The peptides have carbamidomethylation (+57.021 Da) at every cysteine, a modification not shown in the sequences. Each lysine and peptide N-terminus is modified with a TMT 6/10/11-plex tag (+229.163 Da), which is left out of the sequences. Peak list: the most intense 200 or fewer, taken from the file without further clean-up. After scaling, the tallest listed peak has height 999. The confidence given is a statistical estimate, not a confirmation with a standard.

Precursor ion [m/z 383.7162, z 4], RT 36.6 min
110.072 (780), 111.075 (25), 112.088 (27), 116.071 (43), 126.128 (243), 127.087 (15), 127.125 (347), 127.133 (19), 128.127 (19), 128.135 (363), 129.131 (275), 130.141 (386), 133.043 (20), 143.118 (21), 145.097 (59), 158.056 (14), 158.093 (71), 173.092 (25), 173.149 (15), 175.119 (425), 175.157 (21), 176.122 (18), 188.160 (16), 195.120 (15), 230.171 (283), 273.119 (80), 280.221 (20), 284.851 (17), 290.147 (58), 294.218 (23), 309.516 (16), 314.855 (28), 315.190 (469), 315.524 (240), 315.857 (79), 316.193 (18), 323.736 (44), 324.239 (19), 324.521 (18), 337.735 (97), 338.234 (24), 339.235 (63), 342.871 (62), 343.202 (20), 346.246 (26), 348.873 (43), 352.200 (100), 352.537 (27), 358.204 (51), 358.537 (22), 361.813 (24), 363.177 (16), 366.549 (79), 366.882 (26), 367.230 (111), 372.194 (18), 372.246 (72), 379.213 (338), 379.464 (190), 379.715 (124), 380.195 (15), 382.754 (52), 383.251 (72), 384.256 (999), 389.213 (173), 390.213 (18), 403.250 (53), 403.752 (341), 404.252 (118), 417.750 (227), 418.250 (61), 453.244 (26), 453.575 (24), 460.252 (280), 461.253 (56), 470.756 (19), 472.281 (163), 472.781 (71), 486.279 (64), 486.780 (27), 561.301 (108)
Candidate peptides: {"KSCHTAVDR": "secure"}
Elemental formula: C58[13C]8H112N18[15N]2O19S; Matched intensity: 60%; Bonds covered: 8 of 8; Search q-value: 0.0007; Observed mass: 1530.836 Da; Stretches of unproven order: none
Assigned peaks: 110.072 is immonium H, 111.075 is immonium H 13C, 112.088 is immonium R-NH3, 126.128 is reporter, 127.125 is reporter, 127.133 is reporter, 128.127 is reporter, 128.135 is reporter, 129.131 is reporter, 130.141 is reporter, 133.043 is immonium C(cam), 145.097 is internal TA-CO, 158.093 is y1-NH3, 173.092 is internal TA, 175.119 is y1, 176.122 is y1 13C, 230.171 is tag ion, 273.119 is y2-NH3, 290.147 is y2, 294.218 is b1++, 324.521 is b4+++, 337.735 is b2++, 338.234 is b2++ 13C, 358.204 is b5+++, 358.537 is b5+++ 13C, 379.213 is precursor-H2O++++, 379.464 is precursor-H2O++++ 13C, 379.715 is precursor-H2O++++ 13C2, 389.213 is y3, 390.213 is y3 13C, 417.750 is b3++, 418.250 is b3++ 13C, 453.244 is b8+++, 453.575 is b8+++ 13C, 460.252 is y4, 461.253 is y4 13C, 486.279 is b4++, 486.780 is b4++ 13C, 561.301 is y5

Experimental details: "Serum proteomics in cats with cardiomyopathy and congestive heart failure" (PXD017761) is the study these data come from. This one is from Felis catus. The study looks for serum protein biomarkers of feline primary cardiomyopathy with congestive heart failure. Serum from cats with cardiomyopathy and congestive heart failure, cats with asymptomatic cardiomyopathy and healthy cats was compared by TMT-based quantitative proteomics. Each run is a TMT sixplex pool of five samples plus a pooled internal standard. Experimental condition: material: serum. Protein digestion was performed with trypsin. Recorded on Q Exactive.